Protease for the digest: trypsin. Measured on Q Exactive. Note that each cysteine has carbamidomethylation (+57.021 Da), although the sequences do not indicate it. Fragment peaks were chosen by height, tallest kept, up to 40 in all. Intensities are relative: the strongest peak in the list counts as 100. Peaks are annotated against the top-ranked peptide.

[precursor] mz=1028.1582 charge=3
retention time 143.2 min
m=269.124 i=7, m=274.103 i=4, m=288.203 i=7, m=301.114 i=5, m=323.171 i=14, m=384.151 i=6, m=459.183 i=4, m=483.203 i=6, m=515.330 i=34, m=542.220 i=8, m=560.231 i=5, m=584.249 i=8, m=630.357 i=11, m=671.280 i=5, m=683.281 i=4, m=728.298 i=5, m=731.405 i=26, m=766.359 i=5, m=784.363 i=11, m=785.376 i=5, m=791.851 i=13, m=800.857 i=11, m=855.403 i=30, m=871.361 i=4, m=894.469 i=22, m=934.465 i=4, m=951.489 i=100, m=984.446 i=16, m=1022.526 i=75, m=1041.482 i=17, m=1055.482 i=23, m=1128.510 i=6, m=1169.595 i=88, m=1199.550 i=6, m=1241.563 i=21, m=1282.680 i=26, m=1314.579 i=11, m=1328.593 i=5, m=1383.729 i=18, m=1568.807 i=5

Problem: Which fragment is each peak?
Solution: {"288.203": "y2", "515.330": "y4", "630.357": "y5", "731.405": "y6", "894.469": "y7", "951.489": "y8", "1022.526": "y9", "1169.595": "y10", "1282.680": "y11", "1383.729": "y12", "1568.807": "y14", "683.281": "b6", "871.361": "b8", "984.446": "b9", "1055.482": "b10", "1241.563": "b11", "1328.593": "b12", "934.465": "y8-NH3", "274.103": "SAD internal", "301.114": "DGQ internal", "323.171": "PPQ internal", "483.203": "PPQC internal", "584.249": "PPQCT internal", "671.280": "PPQCTS internal"}

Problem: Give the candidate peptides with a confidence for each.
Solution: AEPPQCTSLAWSADGQTLFAGYTDNLIR 99%

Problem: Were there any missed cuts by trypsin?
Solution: Missed cleavages: none.

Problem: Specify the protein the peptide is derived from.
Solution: Small ribosomal subunit protein RACK1 (rack1, A0A8P4K825), residues 348 to 375; number of other genes with the same peptide: 1.